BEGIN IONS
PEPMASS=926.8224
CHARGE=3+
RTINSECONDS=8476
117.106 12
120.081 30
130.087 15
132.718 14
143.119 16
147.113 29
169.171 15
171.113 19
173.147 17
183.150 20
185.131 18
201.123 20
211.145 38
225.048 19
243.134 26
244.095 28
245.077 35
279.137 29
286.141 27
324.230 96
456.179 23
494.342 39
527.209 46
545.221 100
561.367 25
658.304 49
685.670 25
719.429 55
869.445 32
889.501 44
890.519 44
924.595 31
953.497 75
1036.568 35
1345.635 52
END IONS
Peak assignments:
147.113 → y_1
561.367 → y_5
719.429 → y_7
953.497 → y_9
244.095 → b_3
545.221 → b_6
658.304 → b_7
130.087 → y_1-NH3
889.501 → y_9-CH4SO
1036.568 → y_10-CH4SO
456.179 → b_5-H2O
527.209 → b_6-H2O
286.141 → int(GLD)
324.230 → int(IPL)
120.081 → Imm-F
Best candidate: AGDETAIPLLLGLGLDEFSM(+15.99)SATSILK
Posterior probability: 90%
Other contenders: none
Explained intensity: 57%; Cleavages seen: 7 of 26; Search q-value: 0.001; Precursor neutral mass: 2777.445 Da; Peptide ends: one end was not made by the enzyme

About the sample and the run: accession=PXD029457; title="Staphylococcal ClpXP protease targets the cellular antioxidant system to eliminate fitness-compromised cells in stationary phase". The biological material was derived from Staphylococcus aureus. Proteins were digested with trypsin. Instrument of acquisition: Orbitrap Fusion Lumos.